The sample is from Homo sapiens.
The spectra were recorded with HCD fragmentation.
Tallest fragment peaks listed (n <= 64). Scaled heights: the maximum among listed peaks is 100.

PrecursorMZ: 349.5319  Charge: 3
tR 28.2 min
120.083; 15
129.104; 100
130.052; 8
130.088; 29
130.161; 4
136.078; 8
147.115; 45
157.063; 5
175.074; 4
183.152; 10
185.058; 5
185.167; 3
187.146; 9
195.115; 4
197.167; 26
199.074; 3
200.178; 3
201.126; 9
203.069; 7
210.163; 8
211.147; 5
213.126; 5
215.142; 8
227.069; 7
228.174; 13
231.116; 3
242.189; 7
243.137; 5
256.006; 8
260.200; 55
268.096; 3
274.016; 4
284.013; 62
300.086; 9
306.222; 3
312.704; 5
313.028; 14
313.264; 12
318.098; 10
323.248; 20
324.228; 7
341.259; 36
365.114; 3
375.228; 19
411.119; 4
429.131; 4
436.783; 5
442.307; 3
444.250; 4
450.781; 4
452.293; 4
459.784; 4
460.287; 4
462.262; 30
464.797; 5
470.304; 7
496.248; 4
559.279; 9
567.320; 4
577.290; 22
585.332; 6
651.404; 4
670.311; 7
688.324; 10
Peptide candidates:
- KVLEDSDLK: near certain, 99%
Elemental formula: C45H79N11O17
Theoretical neutral mass: 1045.5655 Da
Precursor mass error: +7.9 ppm
Explained intensity: 64%
Protein: Endoplasmic reticulum chaperone BiP (HSPA5, P11021)
Location: 344-352
Neutral mass: 1045.574 Da
Stretches of unproven order: K1-V2
Assigned peaks:
m/z 147.115: y1
m/z 260.200: y2
m/z 375.228: y3
m/z 462.262: y4
m/z 577.290: y5
m/z 228.174: b2
m/z 341.259: b3
m/z 470.304: b4
m/z 585.332: b5
m/z 129.104: y1-H2O
m/z 130.088: y1-NH3
m/z 242.189: y2-H2O
m/z 444.250: y4-H2O
m/z 559.279: y5-H2O
m/z 688.324: y6-H2O
m/z 210.163: b2-H2O
m/z 211.147: b2-NH3
m/z 323.248: b3-H2O
m/z 452.293: b4-H2O
m/z 567.320: b5-H2O
m/z 200.178: a2
m/z 313.264: a3
m/z 442.307: a4
m/z 175.074: DS-CO internal
m/z 185.058: DS-H2O internal
m/z 203.069: DS internal
m/z 215.142: LE-CO internal
m/z 243.137: LE internal
m/z 300.086: DSD-H2O internal
m/z 318.098: DSD internal